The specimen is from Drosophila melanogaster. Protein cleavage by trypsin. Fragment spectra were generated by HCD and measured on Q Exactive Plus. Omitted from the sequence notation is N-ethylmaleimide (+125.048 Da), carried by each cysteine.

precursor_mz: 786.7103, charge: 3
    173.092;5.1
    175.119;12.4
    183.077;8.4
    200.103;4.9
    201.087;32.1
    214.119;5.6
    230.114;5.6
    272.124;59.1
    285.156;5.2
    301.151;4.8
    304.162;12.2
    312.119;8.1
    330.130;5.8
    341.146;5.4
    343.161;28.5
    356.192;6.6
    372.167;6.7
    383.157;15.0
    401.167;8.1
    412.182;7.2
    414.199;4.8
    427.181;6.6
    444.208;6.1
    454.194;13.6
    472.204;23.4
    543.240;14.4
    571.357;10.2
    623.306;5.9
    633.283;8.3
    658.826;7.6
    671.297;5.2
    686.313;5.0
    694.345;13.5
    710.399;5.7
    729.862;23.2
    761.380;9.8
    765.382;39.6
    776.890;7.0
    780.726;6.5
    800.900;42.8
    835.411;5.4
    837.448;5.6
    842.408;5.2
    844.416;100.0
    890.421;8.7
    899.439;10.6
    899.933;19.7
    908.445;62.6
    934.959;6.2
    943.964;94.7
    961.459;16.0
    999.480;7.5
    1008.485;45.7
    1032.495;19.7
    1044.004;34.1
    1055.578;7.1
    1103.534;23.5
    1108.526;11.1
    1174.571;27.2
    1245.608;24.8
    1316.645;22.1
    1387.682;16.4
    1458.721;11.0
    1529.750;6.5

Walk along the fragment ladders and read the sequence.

Given a precursor m/z of 786.7103 and a charge of 3+, the neutral mass equals 2357.109 Da.

y ladder, read from the C-terminal end, beginning with water plus a proton (19.018):
y1 175.119: +156.101 = R
y2 304.162: +129.043 = E
y(n) 633.283: +329.121 = a gap, perhaps C(+125.05) + T
y(n) 761.380: +128.097 = K
y(n) 890.421: +129.041 = E
y(n) 961.459: +71.038 = A
y(n) 1032.495: +71.036 = A
y(n) 1103.534: +71.039 = A
y(n) 1174.571: +71.037 = A
y(n) 1245.608: +71.037 = A
y(n) 1316.645: +71.037 = A
y(n) 1387.682: +71.037 = A
y(n) 1458.721: +71.039 = A
y(n) 1529.750: +71.029 = A
Remaining mass between the last y ion and MH+: 828.37 = an open gap

b ladder, read from the N-terminal end, beginning with a proton (1.007):
b(n) 272.124: +271.117 = a gap, perhaps D + R
b(n) 343.161: +71.037 = A
b(n) 472.204: +129.043 = E
b(n) 543.240: +71.036 = A
b(n) 671.297: +128.057 = Q

Given the precursor mass, the b ion at 671.297 and the y ion at 1529.750 break bonds that are 158.08 apart: a gap, perhaps A + S, or G + T

These singly charged ions give only part of the sequence: <271.117>AEAQ<158.08>AAAAAAAAAEK<329.121>ER.

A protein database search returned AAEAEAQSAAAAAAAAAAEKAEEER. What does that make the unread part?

Gap 271.117 -> AAE (271.117)
Gap 158.08 -> SA (158.069)
Gap 329.121 -> AEE (329.122)
Its calculated mass is 2357.110 Da, and the precursor gives 2357.109.

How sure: very high
Fragment assignments: AE-CO internal (173.092) | y1 (175.119) | AE-H2O internal (183.077) | AQ internal (200.103) | AE internal (201.087) | AAA internal (214.119) | SAA internal (230.114) | b3 (272.124) | AAAA internal (285.156) | SAAA internal (301.151) | y2 (304.162) | EAE-H2O internal (312.119) | EAE internal (330.130) | b4 (343.161) | AEAE internal (401.167) | a5 (444.208) | b5-H2O (454.194) | b5 (472.204) | b6 (543.240) | y12++ (623.306) | y5 (633.283) | y13++ (658.826) | b7 (671.297) | y14++ (694.345) | y15++ (729.862) | y6 (761.380) | y16++ (765.382) | y17++ (800.900) | y18-H2O++ (835.411) | y18++ (844.416) | y7 (890.421) | y19-H2O++ (899.439) | y19-NH3++ (899.933) | y19++ (908.445) | y20-H2O++ (934.959) | y20++ (943.964) | y8 (961.459) | y21-H2O++ (999.480) | y21++ (1008.485) | y9 (1032.495) | y22++ (1044.004) | y10 (1103.534) | y23++ (1108.526) | y11 (1174.571) | y12 (1245.608) | y13 (1316.645) | y14 (1387.682) | y15 (1458.721) | y16 (1529.750)